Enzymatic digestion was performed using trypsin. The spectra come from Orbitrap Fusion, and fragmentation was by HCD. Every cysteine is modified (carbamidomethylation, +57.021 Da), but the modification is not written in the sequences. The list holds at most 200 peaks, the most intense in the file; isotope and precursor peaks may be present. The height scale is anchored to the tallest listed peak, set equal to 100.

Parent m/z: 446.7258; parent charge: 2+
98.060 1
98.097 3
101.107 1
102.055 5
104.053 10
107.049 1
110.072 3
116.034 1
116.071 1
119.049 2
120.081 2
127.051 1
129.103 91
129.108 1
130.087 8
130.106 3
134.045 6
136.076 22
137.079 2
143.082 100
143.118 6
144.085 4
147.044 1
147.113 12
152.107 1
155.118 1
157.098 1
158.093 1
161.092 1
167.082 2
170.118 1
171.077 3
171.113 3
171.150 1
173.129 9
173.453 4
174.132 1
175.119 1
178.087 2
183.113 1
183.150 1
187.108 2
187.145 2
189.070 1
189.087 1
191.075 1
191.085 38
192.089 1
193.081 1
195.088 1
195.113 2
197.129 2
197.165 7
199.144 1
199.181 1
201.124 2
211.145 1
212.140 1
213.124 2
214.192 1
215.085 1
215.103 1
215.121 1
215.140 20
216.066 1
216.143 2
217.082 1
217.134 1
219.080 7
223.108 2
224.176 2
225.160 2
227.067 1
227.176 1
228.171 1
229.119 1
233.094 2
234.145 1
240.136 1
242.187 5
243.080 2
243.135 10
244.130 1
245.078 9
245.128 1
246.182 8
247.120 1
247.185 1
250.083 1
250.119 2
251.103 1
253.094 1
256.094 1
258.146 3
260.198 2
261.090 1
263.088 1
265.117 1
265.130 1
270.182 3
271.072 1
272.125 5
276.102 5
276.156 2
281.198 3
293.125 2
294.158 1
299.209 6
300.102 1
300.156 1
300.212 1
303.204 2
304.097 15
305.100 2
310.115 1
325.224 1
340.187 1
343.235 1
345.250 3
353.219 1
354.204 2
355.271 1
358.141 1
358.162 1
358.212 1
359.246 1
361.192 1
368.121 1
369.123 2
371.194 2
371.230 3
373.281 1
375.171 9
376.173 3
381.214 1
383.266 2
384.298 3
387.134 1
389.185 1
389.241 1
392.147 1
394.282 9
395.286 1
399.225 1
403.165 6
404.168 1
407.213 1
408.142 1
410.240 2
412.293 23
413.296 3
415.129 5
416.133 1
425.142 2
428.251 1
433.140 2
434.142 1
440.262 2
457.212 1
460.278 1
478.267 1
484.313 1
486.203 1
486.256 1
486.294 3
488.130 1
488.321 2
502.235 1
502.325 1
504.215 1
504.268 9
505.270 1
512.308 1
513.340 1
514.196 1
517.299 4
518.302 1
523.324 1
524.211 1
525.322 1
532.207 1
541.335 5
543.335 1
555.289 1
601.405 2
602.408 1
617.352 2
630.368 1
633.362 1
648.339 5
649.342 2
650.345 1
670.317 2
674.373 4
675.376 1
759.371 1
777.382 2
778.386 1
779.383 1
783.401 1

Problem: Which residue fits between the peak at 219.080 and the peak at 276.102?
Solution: The difference is 57.022, which corresponds to glycine (G), residue mass 57.021.

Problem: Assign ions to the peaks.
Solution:
134.045 → y1 +D
263.088 → y2 +E
504.268 → y4 +KI
617.352 → y5 +I
674.373 → y6 +G
219.080 → b2 +SM
276.102 → b3 +G
389.185 → b4 +I
630.368 → b6 +KI
116.034 → y1-H2O
245.078 → y2-H2O
358.162 → y3-H2O
486.256 → y4-H2O
191.085 → a2
361.192 → a4
101.107 → imm. K
102.055 → imm. E
104.053 → imm. M
192.089 → a2 iso1
505.270 → y4 iso1
675.376 → y6 iso1

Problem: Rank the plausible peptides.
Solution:
#1 SMGIKIED: 0.98
Probable second peptide in the scan: MKFPLEK/2 at m/z 446.75, with y1 147.113, y2 276.156, y3 389.241, b3 407.213, y4 486.294, y5 633.362